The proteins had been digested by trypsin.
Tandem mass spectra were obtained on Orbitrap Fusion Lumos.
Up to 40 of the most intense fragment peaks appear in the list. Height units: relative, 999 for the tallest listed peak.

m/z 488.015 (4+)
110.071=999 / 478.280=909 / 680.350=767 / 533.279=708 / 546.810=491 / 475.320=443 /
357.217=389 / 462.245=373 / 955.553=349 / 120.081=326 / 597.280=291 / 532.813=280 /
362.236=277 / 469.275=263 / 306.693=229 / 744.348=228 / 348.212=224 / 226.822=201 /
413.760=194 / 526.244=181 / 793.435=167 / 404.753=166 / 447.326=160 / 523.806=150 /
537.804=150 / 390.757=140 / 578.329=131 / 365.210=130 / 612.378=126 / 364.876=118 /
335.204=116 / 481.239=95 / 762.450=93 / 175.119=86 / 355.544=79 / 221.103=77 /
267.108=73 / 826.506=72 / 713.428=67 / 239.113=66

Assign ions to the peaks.
175.119 y1; 526.244 y4; 597.280 y5; 744.348 y6; 362.236 b1; 475.320 b2; 612.378 b3; 306.693 b3++; 713.428 b4; 357.217 b4++; 826.506 b5; 413.760 b5++; 955.553 b6; 478.280 b6++; 546.810 b7++; 364.876 b7+++; 462.245 y4-CH4SO; 533.279 y5-CH4SO; 680.350 y6-CH4SO; 793.435 y7-CH4SO; 348.212 b4-H2O++; 404.753 b5-H2O++; 469.275 b6-H2O++; 537.804 b7-H2O++; 447.326 a2; 221.103 int HT-H2O; 239.113 int HT; 267.108 int EH; 481.239 int HTLE; 110.071 imm H; 120.081 imm F; 365.210 b7+++ 13C

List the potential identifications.
(tmtpro)-GIHTLEHLFAGFM(ox)R (secure)

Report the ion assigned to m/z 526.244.
m/z 526.244 corresponds to y4, i.e. the last 4 residues (GFMR), charge 1+.

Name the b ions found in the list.
b1, b2, b3, b4, b5, b6 and b7.

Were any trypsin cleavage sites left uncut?
There are none.